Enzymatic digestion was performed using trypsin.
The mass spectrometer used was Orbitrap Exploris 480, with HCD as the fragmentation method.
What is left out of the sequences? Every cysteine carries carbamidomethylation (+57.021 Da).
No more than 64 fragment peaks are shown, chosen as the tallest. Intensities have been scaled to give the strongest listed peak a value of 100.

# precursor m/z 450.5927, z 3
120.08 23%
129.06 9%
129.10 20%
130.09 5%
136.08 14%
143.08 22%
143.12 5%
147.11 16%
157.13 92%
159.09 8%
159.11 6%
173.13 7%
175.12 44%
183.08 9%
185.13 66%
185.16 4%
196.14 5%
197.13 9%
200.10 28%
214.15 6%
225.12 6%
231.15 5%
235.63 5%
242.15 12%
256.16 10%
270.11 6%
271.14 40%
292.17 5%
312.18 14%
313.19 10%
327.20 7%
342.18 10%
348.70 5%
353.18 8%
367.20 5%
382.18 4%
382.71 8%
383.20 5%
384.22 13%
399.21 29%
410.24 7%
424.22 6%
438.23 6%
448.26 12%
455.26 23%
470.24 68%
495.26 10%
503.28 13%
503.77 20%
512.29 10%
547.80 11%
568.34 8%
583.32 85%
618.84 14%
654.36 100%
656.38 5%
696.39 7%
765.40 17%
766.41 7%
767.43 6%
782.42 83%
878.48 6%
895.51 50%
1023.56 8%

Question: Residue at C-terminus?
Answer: Arginine, R.

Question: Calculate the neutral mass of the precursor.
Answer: 1348.756 Da, i.e. (m/z − 1.00728) × 3.

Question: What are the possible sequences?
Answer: LAAAQLQALASHR
Chance of being right: 99%

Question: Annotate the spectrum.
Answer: 654.36 y6+, 157.13 a2+, 583.32 y5+, 782.42 y7+, 470.24 y4+, 185.13 b2+, 895.51 y8+, 175.12 y1+, 271.14 int. AAQ, 399.21 y3+, 200.10 int. AQ, 455.26 b5+, 143.08 int. AA, 503.77 y9-NH3++, 765.40 y7-NH3+, 618.84 y12++, 312.18 y2+, 384.22 int. AAQL, 503.28 y9-H2O++, 242.15 int. QL, 448.26 y8++, 547.80 y10++, 313.19 int. AQL, 256.16 b3+, 342.18 int. AAAQ, 512.29 y9++, 568.34 b6+, 382.71 y7-H2O++, 1023.56 y9+, 327.20 b4+, 696.39 b7+, 767.43 b8+, 214.15 int. QL-CO, 878.48 y8-NH3+, 438.23 b5-NH3+, 235.63 y4++, 292.17 y5++, 383.20 y7-NH3++, 382.18 y3-NH3+

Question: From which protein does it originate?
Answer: B box-type domain-containing protein (nhl-2, Q19818), residues 646 to 658.

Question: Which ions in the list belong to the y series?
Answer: y1, y2, y3, y4, y5, y6, y7, y8, y9, y10 and y12.

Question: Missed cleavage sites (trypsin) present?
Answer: Zero.

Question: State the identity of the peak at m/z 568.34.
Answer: mz=568.34; ion=b6+; description=the first 6 residues (LAAAQL), charge 1+